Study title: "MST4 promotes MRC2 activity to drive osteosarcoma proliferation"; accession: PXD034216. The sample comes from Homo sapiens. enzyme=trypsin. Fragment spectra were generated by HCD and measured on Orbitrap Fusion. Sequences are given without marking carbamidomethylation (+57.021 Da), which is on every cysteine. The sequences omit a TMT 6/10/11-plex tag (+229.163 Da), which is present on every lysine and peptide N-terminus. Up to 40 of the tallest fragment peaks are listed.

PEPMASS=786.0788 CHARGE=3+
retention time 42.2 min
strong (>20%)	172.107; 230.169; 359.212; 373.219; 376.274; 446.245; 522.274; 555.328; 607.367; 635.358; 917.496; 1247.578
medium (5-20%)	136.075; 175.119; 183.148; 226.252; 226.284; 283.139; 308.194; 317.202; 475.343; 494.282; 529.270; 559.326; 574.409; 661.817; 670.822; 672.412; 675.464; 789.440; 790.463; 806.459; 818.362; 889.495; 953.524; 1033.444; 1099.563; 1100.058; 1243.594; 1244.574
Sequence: SEILDESEDYRDTVVK, 99%
Modified residues: only the fixed ones
Elemental formula: C96[13C]8H168N22[15N]2O37
Calculated monoisotopic mass: 2355.2211 Da
Error: -2.8 ppm
Backbone bonds with an ion: 9 of 15
Protein's organism: Homo sapiens
Measured neutral mass: 2355.215 Da
Order taken from the database: D5-D9, Y10-D12
Fragment assignments:
mz,ion
376.274,y1
475.343,y2
574.409,y3
675.464,y4
555.328,y7^2
317.202,b1
446.245,b2
559.326,b3
672.412,b4
1247.578,b9
136.075,Imm-Y
230.169,whole tag